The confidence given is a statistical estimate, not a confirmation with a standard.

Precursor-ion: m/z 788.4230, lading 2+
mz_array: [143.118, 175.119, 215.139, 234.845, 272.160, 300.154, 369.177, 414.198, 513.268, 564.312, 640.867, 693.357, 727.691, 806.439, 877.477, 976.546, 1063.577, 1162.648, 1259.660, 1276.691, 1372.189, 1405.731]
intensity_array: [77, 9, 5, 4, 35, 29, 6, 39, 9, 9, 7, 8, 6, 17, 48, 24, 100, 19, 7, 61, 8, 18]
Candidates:
1) (cam)-LENVSVALEFLER (confidence 75%)
Measured neutral mass: 1574.831 Da
Peak assignments:
- 143.118: a1
- 175.119: y1
- 272.160: a2
- 300.154: b2
- 414.198: b3
- 513.268: b4
- 564.312: y4
- 693.357: y5
- 806.439: y6
- 877.477: y7
- 976.546: y8
- 1063.577: y9
- 1162.648: y10
- 1259.660: y11-NH3
- 1276.691: y11
- 1405.731: y12

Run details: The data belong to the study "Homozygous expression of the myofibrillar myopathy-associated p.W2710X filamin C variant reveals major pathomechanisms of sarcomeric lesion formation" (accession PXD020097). The sample derives from Mus musculus. enzyme=trypsin. The spectra were recorded on Q Exactive.